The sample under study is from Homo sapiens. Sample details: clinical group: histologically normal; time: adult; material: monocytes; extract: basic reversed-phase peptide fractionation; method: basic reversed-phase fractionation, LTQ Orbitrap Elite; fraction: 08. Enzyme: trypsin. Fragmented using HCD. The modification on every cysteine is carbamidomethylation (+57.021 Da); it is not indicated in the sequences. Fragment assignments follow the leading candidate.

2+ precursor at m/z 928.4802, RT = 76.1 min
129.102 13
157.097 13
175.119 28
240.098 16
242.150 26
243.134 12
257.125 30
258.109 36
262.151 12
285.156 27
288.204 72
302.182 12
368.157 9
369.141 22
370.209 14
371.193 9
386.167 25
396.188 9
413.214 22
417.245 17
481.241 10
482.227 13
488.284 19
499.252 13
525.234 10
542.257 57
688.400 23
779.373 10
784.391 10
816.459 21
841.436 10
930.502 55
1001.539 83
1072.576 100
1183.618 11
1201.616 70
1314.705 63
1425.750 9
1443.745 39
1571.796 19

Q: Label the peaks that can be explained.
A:
a1 129.10
b1 157.10
y1 175.12
internal QE-H2O 240.10
internal EL 243.13
internal QQ 257.13
internal QE 258.11
b2 285.16
y2 288.20
internal QQE-H2O 368.16
internal QEL 371.19
internal QQE 386.17
b3-NH3 396.19
b3 413.21
y3 417.25
y4 488.28
internal QQEL 499.25
b4-NH3 525.23
b4 542.26
y6 688.40
b6 784.39
y7 816.46
y15-H2O^2+ 841.44
y8 930.50
y9 1001.54
y10 1072.58
y11-H2O 1183.62
y11 1201.62
y12 1314.71
y13 1443.75
y14 1571.80

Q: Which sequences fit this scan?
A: (+43.01)-LQQELEAANQSLAELR - 0.99

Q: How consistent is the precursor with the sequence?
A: Theoretical m/z 928.4791; mass error +1.2 ppm.

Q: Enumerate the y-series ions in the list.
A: y1, y2, y3, y4, y6, y7, y8, y9, y10, y11, y12, y13 and y14.